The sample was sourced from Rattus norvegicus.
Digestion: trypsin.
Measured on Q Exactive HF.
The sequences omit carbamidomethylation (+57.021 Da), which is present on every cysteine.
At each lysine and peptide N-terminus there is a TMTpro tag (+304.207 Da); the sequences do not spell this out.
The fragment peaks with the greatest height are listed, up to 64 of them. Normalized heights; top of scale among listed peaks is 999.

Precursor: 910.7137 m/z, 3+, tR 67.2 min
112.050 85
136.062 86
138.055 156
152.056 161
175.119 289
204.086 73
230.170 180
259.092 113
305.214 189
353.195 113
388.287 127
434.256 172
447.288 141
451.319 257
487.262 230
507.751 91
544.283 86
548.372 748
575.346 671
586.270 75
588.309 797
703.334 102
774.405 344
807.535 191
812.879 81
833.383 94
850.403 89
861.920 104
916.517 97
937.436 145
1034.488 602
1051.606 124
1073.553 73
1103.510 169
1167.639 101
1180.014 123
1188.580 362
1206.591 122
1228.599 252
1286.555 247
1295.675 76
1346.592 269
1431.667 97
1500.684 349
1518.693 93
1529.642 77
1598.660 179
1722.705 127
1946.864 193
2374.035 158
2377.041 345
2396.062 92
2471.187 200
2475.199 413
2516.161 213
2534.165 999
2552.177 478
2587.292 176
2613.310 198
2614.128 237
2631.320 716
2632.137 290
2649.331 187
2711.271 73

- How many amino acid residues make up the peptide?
  21 amino acid residues.

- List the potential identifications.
  ERDS(ph)GLEDGGES(ph)PSFDTPSQR, probability 0.99

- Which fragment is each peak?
  588.31 is y(5); 1034.49 is y(9); 1188.58 is b(8)-H3PO4; 774.41 is b(4)-H3PO4; 175.12 is y(1); 1346.59 is y(13)-H3PO4; 1286.56 is b(8); 487.26 is y(4); 305.21 is intact tag; 1598.66 is b(12)-H3PO4; 434.26 is b(1); 1103.51 is y(10)-H3PO4; 937.44 is y(8); 353.20 is b(3)++; 703.33 is y(6); 1431.67 is b(11)-H3PO4; 833.38 is y(7)-NH3; 850.40 is y(7); 1529.64 is b(11); 586.27 is b(7)++; 1073.55 is b(7)-H3PO4

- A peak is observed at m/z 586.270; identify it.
  Ion: b(7)++. m/z: 586.270. Corresponds to the first 7 residues (ERDSGLE), charge 2+.